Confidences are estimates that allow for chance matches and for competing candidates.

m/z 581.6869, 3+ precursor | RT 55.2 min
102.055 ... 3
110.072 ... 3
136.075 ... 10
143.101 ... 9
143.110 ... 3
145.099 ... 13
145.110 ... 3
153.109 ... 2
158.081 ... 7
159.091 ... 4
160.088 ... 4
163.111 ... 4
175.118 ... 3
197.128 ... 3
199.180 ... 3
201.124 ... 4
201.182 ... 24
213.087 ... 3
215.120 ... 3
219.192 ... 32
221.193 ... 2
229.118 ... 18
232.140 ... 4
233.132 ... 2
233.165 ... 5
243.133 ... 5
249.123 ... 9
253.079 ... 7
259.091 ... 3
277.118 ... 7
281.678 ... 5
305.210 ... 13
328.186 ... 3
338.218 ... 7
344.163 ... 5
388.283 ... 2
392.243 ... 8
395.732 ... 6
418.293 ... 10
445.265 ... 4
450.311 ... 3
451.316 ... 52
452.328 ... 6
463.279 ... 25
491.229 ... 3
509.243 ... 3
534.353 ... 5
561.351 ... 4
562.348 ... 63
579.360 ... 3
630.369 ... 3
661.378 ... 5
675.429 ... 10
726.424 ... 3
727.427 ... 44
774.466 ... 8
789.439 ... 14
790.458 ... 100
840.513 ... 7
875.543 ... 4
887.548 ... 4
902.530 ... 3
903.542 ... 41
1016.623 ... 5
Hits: {"[iTRAQ8plex]-SAVIDLIFEK[iTRAQ8plex]": "99%"}
Molecular formula: C67[13C]14H135N17[15N]2O22
Precursor error: -2.9 ppm
Backbone bonds with an ion: 8 of 9
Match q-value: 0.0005
Fragment matches: {"b5": 790.46, "b3": 562.35, "y1": 451.32, "y3": 727.43, "b6": 903.54, "b2": 463.28, "internal ID": 229.12, "cleaved tag": 305.21, "b4": 675.43, "internal FE-CO": 249.12, "b1": 392.24, "y4": 840.51, "internal FE": 277.12, "b7": 1016.62, "a3": 534.35, "y2-H2O^2+": 281.68, "internal ID-CO": 201.12, "b2-H2O": 445.27, "a6": 875.54, "Imm-E": 102.06, "internal VID": 328.19}

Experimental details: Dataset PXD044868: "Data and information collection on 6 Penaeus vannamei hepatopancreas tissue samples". Sample from Penaeus vannamei. Conditions of this sample: material: hepatopancreas; treatment: white spot syndrome virus infection; time: 12 h post infection. The protease used was trypsin. Mass spectrometer used: Q Exactive HF.